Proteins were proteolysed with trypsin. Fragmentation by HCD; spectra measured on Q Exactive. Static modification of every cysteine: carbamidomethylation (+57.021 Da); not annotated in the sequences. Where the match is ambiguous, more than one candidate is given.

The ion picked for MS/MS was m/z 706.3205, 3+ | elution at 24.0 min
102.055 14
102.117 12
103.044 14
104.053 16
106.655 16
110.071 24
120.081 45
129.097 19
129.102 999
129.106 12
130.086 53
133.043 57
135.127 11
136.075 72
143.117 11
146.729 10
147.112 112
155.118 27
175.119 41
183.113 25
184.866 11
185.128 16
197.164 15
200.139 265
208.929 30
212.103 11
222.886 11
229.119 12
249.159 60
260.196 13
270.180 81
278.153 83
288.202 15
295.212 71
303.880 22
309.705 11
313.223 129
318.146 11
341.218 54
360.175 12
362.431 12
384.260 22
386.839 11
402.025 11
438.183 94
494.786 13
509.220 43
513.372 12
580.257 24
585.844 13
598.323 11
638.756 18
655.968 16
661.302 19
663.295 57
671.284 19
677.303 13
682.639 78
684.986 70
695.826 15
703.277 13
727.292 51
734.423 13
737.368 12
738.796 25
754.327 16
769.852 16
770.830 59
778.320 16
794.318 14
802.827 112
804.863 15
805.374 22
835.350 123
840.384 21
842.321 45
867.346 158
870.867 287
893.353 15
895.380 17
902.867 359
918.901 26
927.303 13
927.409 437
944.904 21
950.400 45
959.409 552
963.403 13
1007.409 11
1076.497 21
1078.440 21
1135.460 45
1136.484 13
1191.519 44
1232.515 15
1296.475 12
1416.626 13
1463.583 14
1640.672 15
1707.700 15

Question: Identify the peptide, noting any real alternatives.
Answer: AKLAEQAERYDDM[+15.9949]AACMK
ID confidence: very strong

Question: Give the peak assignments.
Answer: E immonium at 102.055; M immonium at 104.053; y1-H2O at 129.102; y1-NH3 at 130.086; C(cam) immonium at 133.043; Y immonium at 136.075; y1 at 147.112; b2-NH3 at 183.113; internal-LA at 185.128; b2 at 200.139; y2 at 278.153; b3-H2O at 295.212; b3 at 313.223; b4 at 384.260; y3 at 438.183; y4 at 509.220; y5 at 580.257; y10²⁺ at 638.756; y6-CH4SO at 663.295; y11-CH4SO²⁺ at 671.284; y17³⁺ at 682.639; precursor-CH4SO³⁺ at 684.986; b12²⁺ at 695.826; y11²⁺ at 703.277; y6 at 727.292; y12²⁺ at 738.796; y13-CH4SO²⁺ at 770.830; y7-CH4SO at 778.320; y13-NH3²⁺ at 794.318; y13²⁺ at 802.827; b14²⁺ at 804.863; y14-CH4SO²⁺ at 835.350; b15²⁺ at 840.384; y7 at 842.321; y14²⁺ at 867.346; y15-CH4SO²⁺ at 870.867; y8-CH4SO at 893.353; y15²⁺ at 902.867; y16-CH4SO²⁺ at 927.409; y16-H2O²⁺ at 950.400; y16²⁺ at 959.409